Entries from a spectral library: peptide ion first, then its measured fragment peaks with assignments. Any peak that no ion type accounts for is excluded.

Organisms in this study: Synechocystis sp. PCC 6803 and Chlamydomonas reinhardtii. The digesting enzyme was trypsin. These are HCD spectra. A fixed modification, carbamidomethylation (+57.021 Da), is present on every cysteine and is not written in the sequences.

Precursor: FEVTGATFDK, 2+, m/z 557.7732
120.081,1.00 (imm F)
129.102,0.21 (y1-H2O)
249.123,0.63 (a2)
262.139,0.16 (y2)
277.118,0.60 (b2)
409.206,0.24 (y3)
510.253,0.13 (y4)
739.360,0.53 (y7)
838.428,0.40 (y8)
Confidence: near certain, 99%

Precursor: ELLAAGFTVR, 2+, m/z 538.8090
215.139,0.62 (a2)
243.134,0.44 (b2)
579.322,0.38 (y5)
650.361,0.76 (y6)
721.397,1.00 (y7)
834.481,0.54 (y8)
Confidence: near certain, 99%